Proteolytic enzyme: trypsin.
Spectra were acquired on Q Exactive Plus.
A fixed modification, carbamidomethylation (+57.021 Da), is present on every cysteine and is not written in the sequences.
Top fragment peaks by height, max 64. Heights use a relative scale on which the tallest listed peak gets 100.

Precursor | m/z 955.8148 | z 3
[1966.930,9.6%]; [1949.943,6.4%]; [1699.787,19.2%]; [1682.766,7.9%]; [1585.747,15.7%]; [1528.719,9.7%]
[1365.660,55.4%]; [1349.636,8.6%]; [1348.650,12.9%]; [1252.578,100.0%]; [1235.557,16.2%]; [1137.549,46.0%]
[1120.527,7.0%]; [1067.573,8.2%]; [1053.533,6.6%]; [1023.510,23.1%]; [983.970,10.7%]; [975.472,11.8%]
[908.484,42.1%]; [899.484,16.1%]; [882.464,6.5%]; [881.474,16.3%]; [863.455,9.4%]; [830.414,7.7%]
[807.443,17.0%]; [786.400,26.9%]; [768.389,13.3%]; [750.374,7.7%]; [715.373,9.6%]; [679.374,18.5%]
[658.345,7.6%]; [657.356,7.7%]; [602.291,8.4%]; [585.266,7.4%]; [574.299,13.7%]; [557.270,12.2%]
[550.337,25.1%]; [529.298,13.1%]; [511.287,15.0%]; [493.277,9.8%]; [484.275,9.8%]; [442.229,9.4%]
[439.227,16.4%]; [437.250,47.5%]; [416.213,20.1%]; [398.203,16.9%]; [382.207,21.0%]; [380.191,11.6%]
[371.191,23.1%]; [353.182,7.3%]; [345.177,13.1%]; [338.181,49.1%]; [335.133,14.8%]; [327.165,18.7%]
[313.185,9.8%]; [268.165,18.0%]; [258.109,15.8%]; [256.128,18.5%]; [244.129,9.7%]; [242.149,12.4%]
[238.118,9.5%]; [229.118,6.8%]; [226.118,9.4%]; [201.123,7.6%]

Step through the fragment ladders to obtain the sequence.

The neutral mass calculated from the precursor m/z 955.8148 and charge 3+ is 2864.423 Da.

y ladder, read from the C-terminal end, beginning with water plus a proton (19.018):
y2 338.181: +319.163 = a gap that could be R + Y
y3 437.250: +99.069 = V
y4 550.337: +113.087 = L/I
y5 679.374: +129.037 = E
y6 807.443: +128.069 = Q
y7 908.484: +101.041 = T
y8 1023.510: +115.026 = D
y9 1137.549: +114.039 = N
y10 1252.578: +115.029 = D
y11 1365.660: +113.082 = L/I
y12 1528.719: +163.059 = Y
y13 1585.747: +57.028 = G
y14 1699.787: +114.040 = N
y ion 1966.930: +267.143 = a gap that this step does not resolve
The gap from the last y ion to the whole peptide (MH+) is 898.50, which corresponds to a gap that this step does not resolve

Series: b; read from: N-terminus; start: a proton (1.007):
b ion 345.177: +344.170 = a gap that this step does not resolve
b ion 416.213: +71.036 = A
b ion 529.298: +113.085 = L/I
b ion 657.356: +128.058 = Q
b ion 786.400: +129.044 = E
b ion 899.484: +113.084 = L/I
b ion 1067.573: +168.089 = a gap that could be A + P

Between the cleavages of b 1067.573 and y 1699.787, by the precursor mass: 99.08 = V

Result: (344.170 Da)ALQEL(168.089 Da)VNGYLDNDTQELV(319.163 Da), incomplete where a mass is shown. Read L as L or I.

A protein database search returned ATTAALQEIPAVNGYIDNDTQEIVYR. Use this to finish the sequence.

ATTA weighs 344.170, for the gap of 344.170.
PA weighs 168.090, for the gap of 168.089.
YR weighs 319.164, for the gap of 319.163.
The whole peptide comes to 2864.419 Da, against 2864.423 measured.

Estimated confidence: confident
Assignments:
201.123 → int ID-CO
226.118 → int TAA-H2O
229.118 → int ID
242.149 → int LQ
244.129 → int TAA
256.128 → b3-H2O
258.109 → int QE
268.165 → int PAV
313.185 → int ALQ
327.165 → b4-H2O
335.133 → int NGY
338.181 → y2
345.177 → b4
353.182 → int LQE-H2O
371.191 → int LQE
382.207 → int PAVN
398.203 → b5-H2O
416.213 → b5
437.250 → y3
439.227 → int PAVNG
442.229 → int ALQE
484.275 → int LQEI
511.287 → b6-H2O
529.298 → b6
550.337 → y4
602.291 → int PAVNGY
657.356 → b7
679.374 → y5
768.389 → b8-H2O
786.400 → b8
807.443 → y6
881.474 → b9-H2O
882.464 → b9-NH3
899.484 → b9
908.484 → y7
975.472 → y17-NH3^2
983.970 → y17^2
1023.510 → y8
1067.573 → b11
1120.527 → y9-NH3
1137.549 → y9
1235.557 → y10-NH3
1252.578 → y10
1348.650 → y11-NH3
1365.660 → y11
1528.719 → y12
1585.747 → y13
1682.766 → y14-NH3
1699.787 → y14
1949.943 → y17-NH3
1966.930 → y17